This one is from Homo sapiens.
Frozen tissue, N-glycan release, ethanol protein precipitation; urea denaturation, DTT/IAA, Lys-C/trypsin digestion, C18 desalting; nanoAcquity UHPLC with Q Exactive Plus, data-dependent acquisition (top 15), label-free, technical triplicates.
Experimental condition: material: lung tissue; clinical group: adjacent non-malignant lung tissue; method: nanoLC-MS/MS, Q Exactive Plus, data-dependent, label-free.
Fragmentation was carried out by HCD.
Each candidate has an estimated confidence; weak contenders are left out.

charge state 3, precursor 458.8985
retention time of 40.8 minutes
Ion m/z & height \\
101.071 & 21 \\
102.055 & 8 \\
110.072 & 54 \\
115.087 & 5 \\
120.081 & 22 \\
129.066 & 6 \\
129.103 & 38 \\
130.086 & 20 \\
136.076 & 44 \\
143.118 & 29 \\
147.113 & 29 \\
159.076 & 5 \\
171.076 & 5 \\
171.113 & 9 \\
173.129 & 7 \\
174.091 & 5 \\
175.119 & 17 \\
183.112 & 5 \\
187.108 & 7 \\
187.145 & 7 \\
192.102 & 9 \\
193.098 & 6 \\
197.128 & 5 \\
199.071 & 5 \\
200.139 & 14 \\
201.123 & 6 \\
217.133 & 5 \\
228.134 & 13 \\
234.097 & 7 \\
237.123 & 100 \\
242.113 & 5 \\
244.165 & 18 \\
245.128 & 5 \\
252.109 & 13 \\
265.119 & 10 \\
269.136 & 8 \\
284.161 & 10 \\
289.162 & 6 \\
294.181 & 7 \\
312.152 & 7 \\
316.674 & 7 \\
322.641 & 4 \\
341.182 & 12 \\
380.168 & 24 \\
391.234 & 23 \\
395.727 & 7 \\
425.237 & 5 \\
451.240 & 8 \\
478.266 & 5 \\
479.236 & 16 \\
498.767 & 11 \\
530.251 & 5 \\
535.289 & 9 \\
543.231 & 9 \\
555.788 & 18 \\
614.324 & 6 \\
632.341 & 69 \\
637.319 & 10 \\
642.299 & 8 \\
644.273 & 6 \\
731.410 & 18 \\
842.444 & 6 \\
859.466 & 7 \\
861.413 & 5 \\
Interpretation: TYGGHQVPGSPFK (prob. 0.99)
Calculated monoisotopic mass: 1373.6728 Da
Precursor mass error: +0.6 ppm
Bonds covered: 11 of 12
Organism: Homo sapiens
Precursor neutral mass: 1373.674 Da
Order not fixed by the main ion series: none
Fragment ions:
147.11  y1
294.18  y2
391.23  y3
478.27  y4
535.29  y5
632.34  y6
316.67  y6 2+
731.41  y7
859.47  y8
498.77  y9 2+
555.79  y11 2+
637.32  y12 2+
265.12  b2
644.27  b6
322.64  b6 2+
129.10  y1-H2O
130.09  y1-NH3
614.32  y6-H2O
842.44  y8-NH3
237.12  a2
197.13  int VP
200.14  int QV-CO
217.13  int PF-CO
228.13  int QV
242.11  int PGS
245.13  int PF
252.11  int GGH
341.18  int VPGS
380.17  int GGHQ
101.07  immonium Q
110.07  immonium H
120.08  immonium F
136.08  immonium Y